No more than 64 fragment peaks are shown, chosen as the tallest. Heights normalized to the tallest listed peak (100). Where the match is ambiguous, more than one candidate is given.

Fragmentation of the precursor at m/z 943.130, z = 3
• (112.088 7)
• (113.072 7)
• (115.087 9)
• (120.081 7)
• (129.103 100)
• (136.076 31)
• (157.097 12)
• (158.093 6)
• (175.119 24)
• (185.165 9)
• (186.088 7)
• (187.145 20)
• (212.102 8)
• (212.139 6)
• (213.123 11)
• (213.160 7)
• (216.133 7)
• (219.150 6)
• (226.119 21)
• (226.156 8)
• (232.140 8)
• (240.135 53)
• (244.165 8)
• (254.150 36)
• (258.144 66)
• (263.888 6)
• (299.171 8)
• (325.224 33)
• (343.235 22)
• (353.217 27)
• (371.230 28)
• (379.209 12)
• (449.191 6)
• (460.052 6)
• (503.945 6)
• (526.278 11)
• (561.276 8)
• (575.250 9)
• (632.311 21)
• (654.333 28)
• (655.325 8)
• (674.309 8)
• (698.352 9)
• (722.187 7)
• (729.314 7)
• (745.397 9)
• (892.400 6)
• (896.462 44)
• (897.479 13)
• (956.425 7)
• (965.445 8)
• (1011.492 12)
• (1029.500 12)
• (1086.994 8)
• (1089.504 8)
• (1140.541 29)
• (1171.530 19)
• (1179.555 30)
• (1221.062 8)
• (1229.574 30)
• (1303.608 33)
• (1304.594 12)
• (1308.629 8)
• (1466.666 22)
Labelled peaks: y1 at 175.12, y2 at 232.14, y3 at 379.21, y4 at 526.28, y5 at 654.33, y8 at 1011.49, y9 at 1140.54, y10 at 1303.61, y11 at 1466.67, y19²⁺ at 1179.56, b2 at 157.10, b3 at 258.14, b4 at 371.23, y1-NH3 at 158.09, b3-H2O at 240.14, b4-H2O at 353.22, a2 at 129.10, a4 at 343.24, internal LV-CO at 185.17, internal LV at 213.16, immonium R-NH3 at 112.09, immonium F at 120.08, immonium Y at 136.08
Sequences that fit:
1) VGTLVGEDKYGNKYYEDNKQFFGR, probability 0.99
Mods: none | Share of listed intensity explained: 54% | Backbone bonds with an ion: 13 of 23 | From protein: NADH dehydrogenase [ubiquinone] 1 alpha subcomplex subunit 12 (NDUFA12, Q9UI09) | Protein's organism: Homo sapiens | Neutral mass: 2826.368 Da | Residues the ladder does not order: V1-G2, G6-K13, D17-K19

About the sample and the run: This one is from Homo sapiens. Experimental condition: material: primary fibroblasts; treatment: untreated control; extract: nuclear protein fraction; method: LC-MS/MS Q Exactive, data-dependent, label-free. Protein digestion was performed with trypsin. The technique used to fragment the peptides was HCD.